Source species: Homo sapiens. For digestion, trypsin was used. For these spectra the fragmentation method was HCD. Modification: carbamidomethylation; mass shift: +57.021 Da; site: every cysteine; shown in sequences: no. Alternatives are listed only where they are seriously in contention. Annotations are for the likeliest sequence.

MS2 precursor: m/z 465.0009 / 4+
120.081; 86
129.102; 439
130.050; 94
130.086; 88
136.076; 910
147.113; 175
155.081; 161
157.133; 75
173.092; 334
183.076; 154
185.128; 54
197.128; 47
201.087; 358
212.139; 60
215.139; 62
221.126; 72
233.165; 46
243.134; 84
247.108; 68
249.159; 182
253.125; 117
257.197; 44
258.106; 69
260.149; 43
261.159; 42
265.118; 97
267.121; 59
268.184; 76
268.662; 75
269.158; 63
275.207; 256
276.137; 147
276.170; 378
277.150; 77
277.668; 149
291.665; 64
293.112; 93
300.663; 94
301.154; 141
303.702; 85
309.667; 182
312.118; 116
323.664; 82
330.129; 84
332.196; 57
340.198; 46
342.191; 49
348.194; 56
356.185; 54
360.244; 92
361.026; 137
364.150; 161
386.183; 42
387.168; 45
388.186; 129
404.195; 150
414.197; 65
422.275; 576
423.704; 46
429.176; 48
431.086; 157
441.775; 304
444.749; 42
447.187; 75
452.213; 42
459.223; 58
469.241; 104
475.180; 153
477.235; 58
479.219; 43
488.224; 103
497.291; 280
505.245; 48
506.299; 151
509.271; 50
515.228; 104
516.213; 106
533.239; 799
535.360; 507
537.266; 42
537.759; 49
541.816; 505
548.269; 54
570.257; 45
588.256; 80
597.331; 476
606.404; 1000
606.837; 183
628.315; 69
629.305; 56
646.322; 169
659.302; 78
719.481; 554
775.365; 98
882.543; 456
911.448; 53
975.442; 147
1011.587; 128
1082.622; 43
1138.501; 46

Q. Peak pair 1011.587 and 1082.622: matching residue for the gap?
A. Observed 71.035, residue mass 71.037, matched to alanine (A).

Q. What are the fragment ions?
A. 147.113 = y1 | 275.207 = y2 | 422.275 = y3 | 535.360 = y4 | 268.184 = y4^2+ | 303.702 = y5^2+ | 719.481 = y6 | 360.244 = y6^2+ | 882.543 = y7 | 441.775 = y7^2+ | 1011.587 = y8 | 506.299 = y8^2+ | 1082.622 = y9 | 541.816 = y9^2+ | 276.137 = b2 | 404.195 = b3 | 533.239 = b4 | 267.121 = b4^2+ | 646.322 = b5 | 323.664 = b5^2+ | 775.365 = b6 | 388.186 = b6^2+ | 423.704 = b7^2+ | 975.442 = b8 | 488.224 = b8^2+ | 1138.501 = b9 | 129.102 = y1-18 | 130.086 = y1-17 | 257.197 = y2-18 | 497.291 = y8-18^2+ | 597.331 = y10-18^2+ | 212.139 = b2-64 | 340.198 = b3-64 | 386.183 = b3-18 | 387.168 = b3-17 | 469.241 = b4-64 | 515.228 = b4-18 | 516.213 = b4-17 | 628.315 = b5-18 | 911.448 = b8-64 | 479.219 = b8-18^2+ | 505.245 = a4 | 157.133 = int LA-28 | 173.092 = int EA-28 | 183.076 = int EA-18 | 185.128 = int LA | 201.087 = int EA | 215.139 = int EL-28 | 233.165 = int IF-28 | 243.134 = int EL | 258.106 = int QE | 261.159 = int IF | 265.118 = int EY-28 | 276.170 = int FK | 293.112 = int EY | 312.118 = int EAE-18 | 330.129 = int EAE | 332.196 = int AIF | 348.194 = int YLA | 364.150 = int AEY | 477.235 = int AEYL | 120.081 = F immonium | 136.076 = Y immonium

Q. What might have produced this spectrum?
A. M(ox)KQELEAEYLAIFKK
Confidence in the match: high

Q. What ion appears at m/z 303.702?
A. m/z 303.702 is y5^2+: the last 5 residues (AIFKK), charge 2+.

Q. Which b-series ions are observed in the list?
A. b2, b3, b4, b5, b6, b7, b8 and b9.

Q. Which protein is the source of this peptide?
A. Sorting nexin-6 (SNX6, Q9UNH7), residues 125 to 139 (other genes whose proteins hold it: 1).